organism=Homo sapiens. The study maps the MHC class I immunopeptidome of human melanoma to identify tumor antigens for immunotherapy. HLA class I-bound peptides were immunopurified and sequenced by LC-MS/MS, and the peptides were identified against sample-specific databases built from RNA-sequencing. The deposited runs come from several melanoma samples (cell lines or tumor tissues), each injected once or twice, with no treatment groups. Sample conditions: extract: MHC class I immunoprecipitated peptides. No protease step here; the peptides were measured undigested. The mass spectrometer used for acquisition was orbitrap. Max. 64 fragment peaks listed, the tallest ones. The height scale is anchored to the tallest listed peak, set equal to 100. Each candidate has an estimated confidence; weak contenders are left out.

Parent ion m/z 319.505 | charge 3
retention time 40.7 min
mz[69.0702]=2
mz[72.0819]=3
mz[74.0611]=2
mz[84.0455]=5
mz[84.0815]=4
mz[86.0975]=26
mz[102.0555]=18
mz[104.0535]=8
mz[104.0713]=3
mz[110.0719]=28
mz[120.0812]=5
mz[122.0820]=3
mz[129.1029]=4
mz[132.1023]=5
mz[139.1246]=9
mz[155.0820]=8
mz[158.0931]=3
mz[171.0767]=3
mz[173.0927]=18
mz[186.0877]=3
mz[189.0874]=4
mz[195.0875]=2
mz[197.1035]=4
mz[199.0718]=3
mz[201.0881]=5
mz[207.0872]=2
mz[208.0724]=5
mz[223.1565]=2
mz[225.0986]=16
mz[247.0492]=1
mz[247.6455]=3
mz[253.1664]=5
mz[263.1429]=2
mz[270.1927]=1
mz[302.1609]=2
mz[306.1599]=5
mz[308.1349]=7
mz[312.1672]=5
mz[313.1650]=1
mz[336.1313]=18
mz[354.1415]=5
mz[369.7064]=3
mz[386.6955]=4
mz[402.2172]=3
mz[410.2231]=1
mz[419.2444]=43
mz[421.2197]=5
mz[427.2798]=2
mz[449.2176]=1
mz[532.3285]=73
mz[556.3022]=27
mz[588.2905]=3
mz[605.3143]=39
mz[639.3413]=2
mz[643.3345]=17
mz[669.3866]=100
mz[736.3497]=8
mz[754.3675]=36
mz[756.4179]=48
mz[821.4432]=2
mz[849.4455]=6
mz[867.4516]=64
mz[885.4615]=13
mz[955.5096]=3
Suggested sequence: AESHIRMI - near certain, 99%
Modifications: none; Formula: C40H69N13O12S; Matched intensity: 67%; Backbone bonds with an ion: 7 of 7; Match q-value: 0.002; Protein: Aryl hydrocarbon receptor (AHR, P35869); Location: 334-341; Protein's organism: Homo sapiens
Fragment matches: y5 = 669.39; y4 = 532.33; y7-H2O = 867.45; y6 = 756.42; y3 = 419.24; immonium H = 110.07; immonium L/I = 86.10; a2 = 173.09; immonium E = 102.06; int(ESH-H2O) = 336.13; int(SH) = 225.10; y7 = 885.46; immonium M = 104.05; b2 = 201.09; int(ESH) = 354.14; y1 = 132.10; immonium E-H2O = 84.05; int(SH-CO) = 197.10; y6-H2O^2 = 369.71; y3-NH3 = 402.22; y2 = 263.14; int(SH-H2O) = 207.09; int(IR) = 270.19